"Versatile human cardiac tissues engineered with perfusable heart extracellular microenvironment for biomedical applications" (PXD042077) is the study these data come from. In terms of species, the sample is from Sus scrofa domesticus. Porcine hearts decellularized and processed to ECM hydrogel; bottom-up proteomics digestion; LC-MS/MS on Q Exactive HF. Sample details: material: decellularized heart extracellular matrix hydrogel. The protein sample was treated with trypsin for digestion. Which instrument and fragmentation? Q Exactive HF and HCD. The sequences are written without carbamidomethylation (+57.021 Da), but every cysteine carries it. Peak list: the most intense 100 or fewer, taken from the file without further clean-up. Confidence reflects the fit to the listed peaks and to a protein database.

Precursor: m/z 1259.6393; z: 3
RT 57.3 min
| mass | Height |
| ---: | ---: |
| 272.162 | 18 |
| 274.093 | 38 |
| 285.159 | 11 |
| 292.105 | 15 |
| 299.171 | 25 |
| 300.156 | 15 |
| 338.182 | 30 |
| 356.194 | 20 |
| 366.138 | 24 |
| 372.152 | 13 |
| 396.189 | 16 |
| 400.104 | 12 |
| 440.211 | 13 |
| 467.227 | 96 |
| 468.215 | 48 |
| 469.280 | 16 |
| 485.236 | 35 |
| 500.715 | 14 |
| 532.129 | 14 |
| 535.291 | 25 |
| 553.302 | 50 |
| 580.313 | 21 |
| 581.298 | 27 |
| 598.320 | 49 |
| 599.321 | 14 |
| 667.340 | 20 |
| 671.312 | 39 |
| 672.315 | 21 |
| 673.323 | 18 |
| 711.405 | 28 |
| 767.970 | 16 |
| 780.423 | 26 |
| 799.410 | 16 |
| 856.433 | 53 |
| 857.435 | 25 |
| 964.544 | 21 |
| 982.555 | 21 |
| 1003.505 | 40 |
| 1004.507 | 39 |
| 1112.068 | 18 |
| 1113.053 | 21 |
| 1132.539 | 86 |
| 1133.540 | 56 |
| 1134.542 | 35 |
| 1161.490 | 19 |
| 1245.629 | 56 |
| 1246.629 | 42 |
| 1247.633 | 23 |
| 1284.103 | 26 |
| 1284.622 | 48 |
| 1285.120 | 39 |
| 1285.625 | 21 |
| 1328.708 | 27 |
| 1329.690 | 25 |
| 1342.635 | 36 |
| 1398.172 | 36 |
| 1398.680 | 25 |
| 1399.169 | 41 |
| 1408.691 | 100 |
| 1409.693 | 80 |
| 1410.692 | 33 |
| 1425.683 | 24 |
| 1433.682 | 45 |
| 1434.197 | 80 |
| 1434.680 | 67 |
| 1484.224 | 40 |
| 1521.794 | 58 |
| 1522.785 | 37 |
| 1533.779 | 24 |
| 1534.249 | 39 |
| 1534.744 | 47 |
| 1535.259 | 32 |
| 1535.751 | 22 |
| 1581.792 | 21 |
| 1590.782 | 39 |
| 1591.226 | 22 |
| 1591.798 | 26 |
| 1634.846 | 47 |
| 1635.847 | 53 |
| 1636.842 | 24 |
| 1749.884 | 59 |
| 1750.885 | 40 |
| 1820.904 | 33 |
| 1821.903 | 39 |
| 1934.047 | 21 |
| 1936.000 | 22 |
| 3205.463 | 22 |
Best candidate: EGLNALITVALDGATDSSDLADLLYIEFGKGFEYR (confidence 99%)
Chemical formula: C170H262N40O57
Precursor error: +3.4 ppm
Matched intensity: 63%
Bond coverage: 21 of 34
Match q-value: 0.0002
Precursor neutral mass: 3775.896 Da
Residues the ladder does not order: E1-L3, N4-A5, T8-V9, L11-D12, G13-D16, S17-L20, G31-F32, Y34-R35
Peak assignments:
272.16: a3
299.17: internal LNA
300.16: b3
338.18: y2
356.19: internal GLNA
396.19: b4-H2O
467.23: y3
468.22: b5-NH3
485.24: b5
580.31: b6-H2O
581.30: b6-NH3
598.32: b6
599.32: b6 iso1
671.31: y5
672.32: y5 iso1
673.32: y5 iso2
711.41: b7
799.41: y6
856.43: y7
857.44: y7 iso1
964.54: b10-H2O
982.56: b10
1003.51: y8
1004.51: y8 iso1
1112.07: y19++
1132.54: y9
1133.54: y9 iso1
1134.54: y9 iso2
1245.63: y10
1246.63: y10 iso1
1247.63: y10 iso2
1284.10: y23++
1398.17: y25++
1398.68: y25++ iso1
1408.69: y11
1409.69: y11 iso1
1410.69: y11 iso2
1433.68: y26++
1521.79: y12
1522.79: y12 iso1
1533.78: y28++
1581.79: y29-NH3++
1634.85: y13
1635.85: y13 iso1
1636.84: y13 iso2
1749.88: y14
1750.89: y14 iso1
1820.90: y15
1821.90: y15 iso1